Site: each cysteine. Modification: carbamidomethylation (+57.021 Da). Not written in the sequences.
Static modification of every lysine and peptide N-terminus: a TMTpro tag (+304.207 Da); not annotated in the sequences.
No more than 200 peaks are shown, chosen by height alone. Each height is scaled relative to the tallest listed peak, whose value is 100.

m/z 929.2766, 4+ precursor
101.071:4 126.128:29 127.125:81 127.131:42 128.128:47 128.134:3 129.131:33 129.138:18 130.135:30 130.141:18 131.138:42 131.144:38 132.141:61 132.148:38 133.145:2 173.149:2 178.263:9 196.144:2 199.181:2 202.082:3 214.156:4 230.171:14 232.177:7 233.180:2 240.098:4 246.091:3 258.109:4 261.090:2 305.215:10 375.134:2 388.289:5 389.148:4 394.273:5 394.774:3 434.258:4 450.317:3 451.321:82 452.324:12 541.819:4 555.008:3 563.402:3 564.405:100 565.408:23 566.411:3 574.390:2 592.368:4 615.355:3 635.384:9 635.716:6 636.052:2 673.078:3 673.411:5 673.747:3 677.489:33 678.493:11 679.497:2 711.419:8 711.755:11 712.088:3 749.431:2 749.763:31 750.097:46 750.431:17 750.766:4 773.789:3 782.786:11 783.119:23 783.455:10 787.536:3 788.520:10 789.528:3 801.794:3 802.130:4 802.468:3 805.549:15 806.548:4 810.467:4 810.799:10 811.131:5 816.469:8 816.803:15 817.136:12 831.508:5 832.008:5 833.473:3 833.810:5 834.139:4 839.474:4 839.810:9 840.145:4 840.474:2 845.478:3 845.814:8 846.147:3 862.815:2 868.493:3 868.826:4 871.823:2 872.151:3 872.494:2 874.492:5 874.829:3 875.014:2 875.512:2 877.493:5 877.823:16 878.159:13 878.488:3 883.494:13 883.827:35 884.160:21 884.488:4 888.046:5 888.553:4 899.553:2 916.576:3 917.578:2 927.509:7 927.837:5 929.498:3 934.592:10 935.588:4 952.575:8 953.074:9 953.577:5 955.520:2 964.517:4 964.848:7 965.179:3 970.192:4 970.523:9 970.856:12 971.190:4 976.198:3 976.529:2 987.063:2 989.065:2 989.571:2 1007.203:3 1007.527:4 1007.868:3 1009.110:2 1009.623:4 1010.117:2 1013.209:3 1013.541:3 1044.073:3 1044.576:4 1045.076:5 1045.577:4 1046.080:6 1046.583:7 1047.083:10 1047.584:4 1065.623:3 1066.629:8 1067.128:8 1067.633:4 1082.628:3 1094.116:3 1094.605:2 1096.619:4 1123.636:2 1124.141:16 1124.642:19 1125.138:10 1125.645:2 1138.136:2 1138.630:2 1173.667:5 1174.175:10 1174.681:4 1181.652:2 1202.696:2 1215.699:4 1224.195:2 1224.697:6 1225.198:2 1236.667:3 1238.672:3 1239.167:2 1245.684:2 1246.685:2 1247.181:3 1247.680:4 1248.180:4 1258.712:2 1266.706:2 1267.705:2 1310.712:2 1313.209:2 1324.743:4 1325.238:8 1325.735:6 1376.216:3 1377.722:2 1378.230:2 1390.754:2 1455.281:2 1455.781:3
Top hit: EKSEFKLELDDVTSNMEQIIK as its M+1 isotope (55%); or EKSEFKLELDDVTSN[+0.9840]MEQIIK (30%); or another sequence or form (15%)
Deamidation and a 13C precursor both add about 1 Da.
Measured neutral mass: 3713.077 Da (M+1 peak)
Peak assignments, taking the likeliest candidate:
101.071 → imm Q
126.128 → tag reporter
127.125 → tag reporter
127.131 → tag reporter
128.128 → tag reporter
128.134 → tag reporter
129.131 → tag reporter
129.138 → tag reporter
130.135 → tag reporter
130.141 → tag reporter
131.138 → tag reporter
131.144 → tag reporter
132.141 → tag reporter
132.148 → tag reporter
133.145 → tag reporter
202.082 → internal SN
240.098 → internal EQ-18
246.091 → internal NM
258.109 → internal EQ
261.090 → internal ME
305.215 → tag ion
375.134 → internal NME
389.148 → internal MEQ
434.258 → b1
451.321 → y1
452.324 → y1 isotope
541.819 → b4^2+
564.405 → y2
565.408 → y2 isotope
566.411 → y2 2nd isotope
592.368 → b7^3+
615.355 → b5^2+
635.384 → b8^3+
635.716 → b8^3+ isotope
636.052 → b8^3+ 2nd isotope
673.078 → b9^3+
673.411 → b9^3+ isotope
673.747 → b9^3+ 2nd isotope
677.489 → y3
678.493 → y3 isotope
679.497 → y3 2nd isotope
711.419 → b10^3+
711.755 → b10^3+ isotope
712.088 → b10^3+ 2nd isotope
749.763 → b11^3+
750.097 → b11^3+ isotope
750.431 → b11^3+ 2nd isotope
750.766 → b11^3+ 3rd isotope
782.786 → b12^3+
783.119 → b12^3+ isotope
783.455 → b12^3+ 2nd isotope
787.536 → y4-18
788.520 → y4-17
789.528 → y4-17 isotope
805.549 → y4
806.548 → y4 isotope
816.469 → b13^3+
816.803 → b13^3+ isotope
817.136 → b13^3+ 2nd isotope
831.508 → b6^2+
832.008 → b6^2+ isotope
845.478 → b14^3+
845.814 → b14^3+ isotope
846.147 → b14^3+ 2nd isotope
877.823 → y17^3+
878.159 → y17^3+ isotope
878.488 → y17^3+ 2nd isotope
883.494 → b15^3+
883.827 → b15^3+ isotope
884.160 → b15^3+ 2nd isotope
884.488 → b15^3+ 3rd isotope
888.046 → b7^2+
888.553 → b7^2+ isotope
916.576 → y5-18
917.578 → y5-18 isotope
934.592 → y5
935.588 → y5 isotope
952.575 → b8^2+
953.074 → b8^2+ isotope
953.577 → b8^2+ 2nd isotope
970.192 → b17^3+
970.523 → b17^3+ isotope
970.856 → b17^3+ 2nd isotope
971.190 → b17^3+ 3rd isotope
1009.110 → b9^2+
1065.623 → y6
1066.629 → b10^2+
1067.128 → b10^2+ isotope
1067.633 → b10^2+ 2nd isotope
1082.628 → b4
1124.141 → b11^2+
1124.642 → b11^2+ isotope
1125.138 → b11^2+ 2nd isotope
1125.645 → b11^2+ 3rd isotope
1173.667 → b12^2+
1174.175 → b12^2+ isotope
1174.681 → b12^2+ 2nd isotope
1224.195 → b13^2+
1224.697 → b13^2+ isotope
1225.198 → b13^2+ 2nd isotope
1258.712 → b14-18^2+
1266.706 → y8
1267.705 → b14^2+
1324.743 → b15^2+
1325.238 → b15^2+ isotope
1325.735 → b15^2+ 2nd isotope

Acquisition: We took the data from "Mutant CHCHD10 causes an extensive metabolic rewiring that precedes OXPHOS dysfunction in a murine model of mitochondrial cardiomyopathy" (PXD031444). The analysed material came from Mus musculus. Experimental condition: material: heart. The protease here was trypsin. Instrument: Orbitrap Fusion Lumos; fragmentation: HCD.